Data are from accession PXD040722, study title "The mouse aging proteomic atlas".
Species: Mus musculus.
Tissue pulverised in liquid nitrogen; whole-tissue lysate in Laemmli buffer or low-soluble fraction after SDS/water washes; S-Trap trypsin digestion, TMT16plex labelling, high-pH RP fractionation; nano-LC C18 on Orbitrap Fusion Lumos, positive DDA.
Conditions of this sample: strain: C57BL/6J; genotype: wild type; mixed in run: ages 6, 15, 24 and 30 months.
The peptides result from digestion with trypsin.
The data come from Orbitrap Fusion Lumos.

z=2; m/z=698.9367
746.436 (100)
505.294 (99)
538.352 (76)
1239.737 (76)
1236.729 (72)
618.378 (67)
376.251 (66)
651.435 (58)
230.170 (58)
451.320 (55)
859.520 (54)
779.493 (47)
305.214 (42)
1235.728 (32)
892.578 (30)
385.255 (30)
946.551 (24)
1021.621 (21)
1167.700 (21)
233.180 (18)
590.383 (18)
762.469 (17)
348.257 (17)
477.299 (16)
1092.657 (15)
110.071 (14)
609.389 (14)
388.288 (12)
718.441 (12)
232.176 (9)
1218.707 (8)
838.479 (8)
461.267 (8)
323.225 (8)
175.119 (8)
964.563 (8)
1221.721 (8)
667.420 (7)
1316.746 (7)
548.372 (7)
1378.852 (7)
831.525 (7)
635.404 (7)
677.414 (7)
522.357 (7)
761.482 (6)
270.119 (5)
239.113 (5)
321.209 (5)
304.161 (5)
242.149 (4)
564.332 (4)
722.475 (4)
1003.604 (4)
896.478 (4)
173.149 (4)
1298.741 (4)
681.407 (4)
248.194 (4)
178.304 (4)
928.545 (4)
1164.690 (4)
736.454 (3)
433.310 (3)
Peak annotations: 451.32: y1 +K[+304.2071], 538.35: y2 +S, 651.44: y3 +L, 779.49: y4 +Q, 892.58: y5 +I, 1021.62: y6 +E, 376.25: b1 +[+304.2071]-A, 505.29: b2 +E, 618.38: b3 +I, 746.44: b4 +Q, 859.52: b5 +L, 946.55: b6 +S, 433.31: y1-H2O, 761.48: y4-H2O, 762.47: y4-NH3, 1003.60: y6-H2O, 928.55: b6-H2O, 348.26: a1, 477.30: a2, 590.38: a3, 718.44: a4, 831.53: a5, 242.15: internal IQ, 305.21: intact tag
Top hit: [+304.2071]-AEIQLSK[+304.2071]
Match confidence: high
Not ruled out: nothing close
Mods: a TMTpro tag on the N-terminus and a TMTpro tag on K7; Molecular formula: C50[13C]14H111N11[15N]4O18; Theoretical neutral mass: 1395.8583 Da; Precursor error: +0.4 ppm; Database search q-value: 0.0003; Protein's organism: Mus musculus; Measured neutral mass: 1395.859 Da